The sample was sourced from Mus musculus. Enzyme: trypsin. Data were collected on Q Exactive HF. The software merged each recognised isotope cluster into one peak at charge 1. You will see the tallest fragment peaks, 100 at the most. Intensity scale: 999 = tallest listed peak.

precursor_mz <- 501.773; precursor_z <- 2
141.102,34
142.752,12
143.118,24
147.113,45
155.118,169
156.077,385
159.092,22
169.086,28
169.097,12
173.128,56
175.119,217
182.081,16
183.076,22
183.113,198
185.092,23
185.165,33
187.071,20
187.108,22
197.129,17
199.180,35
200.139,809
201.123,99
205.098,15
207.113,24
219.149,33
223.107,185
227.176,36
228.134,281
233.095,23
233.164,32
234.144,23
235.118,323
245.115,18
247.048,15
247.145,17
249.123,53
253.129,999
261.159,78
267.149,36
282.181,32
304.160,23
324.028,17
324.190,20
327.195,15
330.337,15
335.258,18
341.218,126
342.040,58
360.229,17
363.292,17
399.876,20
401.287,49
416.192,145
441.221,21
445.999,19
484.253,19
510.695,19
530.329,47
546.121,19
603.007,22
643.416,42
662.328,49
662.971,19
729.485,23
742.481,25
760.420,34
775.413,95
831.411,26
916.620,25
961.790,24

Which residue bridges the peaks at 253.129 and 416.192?
gap=163.063; residue=tyrosine (Y); residue mass=163.063

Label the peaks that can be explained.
[(156.077, "y(1) +H"), (253.129, "y(2) +P"), (416.192, "y(3) +Y"), (662.328, "y(5) +FV"), (775.413, "y(6) +L"), (228.134, "b(2) +NL"), (341.218, "b(3) +L"), (235.118, "y(2)-H2O"), (324.190, "b(3)-NH3"), (200.139, "a(2)"), (199.180, "internal LL-CO"), (219.149, "internal FV-CO"), (227.176, "internal LL"), (233.164, "internal LF-CO"), (247.145, "internal FV"), (261.159, "internal LF"), (360.229, "internal LFV")]

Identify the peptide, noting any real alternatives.
* NLLFVYPH (prob. 95%)

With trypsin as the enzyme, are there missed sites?
None present.

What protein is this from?
Dedicator of cytokinesis protein 6 (Dock6, Q8VDR9), residues 547 to 554 (not unique: other genes encoding it, 1).